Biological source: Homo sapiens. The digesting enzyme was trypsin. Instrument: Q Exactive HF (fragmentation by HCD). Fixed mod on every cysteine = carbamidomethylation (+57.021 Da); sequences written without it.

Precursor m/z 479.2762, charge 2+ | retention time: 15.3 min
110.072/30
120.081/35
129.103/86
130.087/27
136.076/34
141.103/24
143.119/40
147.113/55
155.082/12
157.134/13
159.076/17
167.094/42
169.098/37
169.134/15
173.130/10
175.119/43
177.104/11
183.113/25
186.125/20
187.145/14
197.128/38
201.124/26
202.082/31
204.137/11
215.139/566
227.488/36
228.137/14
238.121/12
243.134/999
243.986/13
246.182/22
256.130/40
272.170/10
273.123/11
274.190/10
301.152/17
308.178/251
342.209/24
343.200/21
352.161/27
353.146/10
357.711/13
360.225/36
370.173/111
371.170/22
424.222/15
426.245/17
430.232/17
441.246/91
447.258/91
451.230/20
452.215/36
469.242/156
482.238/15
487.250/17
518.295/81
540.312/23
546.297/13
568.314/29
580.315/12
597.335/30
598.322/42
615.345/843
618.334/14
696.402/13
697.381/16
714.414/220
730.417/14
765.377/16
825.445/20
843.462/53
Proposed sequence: LEVPASNVK isolated at M+1
Match probability: 0.90
Competing matches: KDVKPENK, 0.05
The fragments do not clearly separate these candidates.
PTMs: none | Molecular formula: C42H73N11O14 | Calculated mass: 955.5338 Da | Backbone bonds with an ion: 8 of 8 | Order taken from the database: none
Identified fragments, taking the likeliest candidate: 243.134 [b2], 615.345 [y6], 215.139 [a2], 308.178 [y6++], 714.414 [y7], 469.242 [internal PASNV], 370.173 [internal PASN], 447.258 [y4], 129.103 [y1-H2O], 518.295 [y5], 147.113 [y1], 843.462 [y8], 598.322 [y6-NH3], 256.130 [internal PAS], 197.128 [internal VP], 169.098 [internal PA], 360.225 [y3], 202.082 [internal SN], 130.087 [y1-NH3], 342.209 [b3], 141.103 [internal PA-CO], 246.182 [y2], 343.200 [y3-NH3], 825.445 [y8-H2O], 430.232 [y4-NH3], 159.076 [internal AS], 301.152 [internal SNV], 697.381 [y7-NH3], 169.134 [internal VP-CO], 696.402 [y7-H2O], 357.711 [y7++], 238.121 [internal PAS-H2O]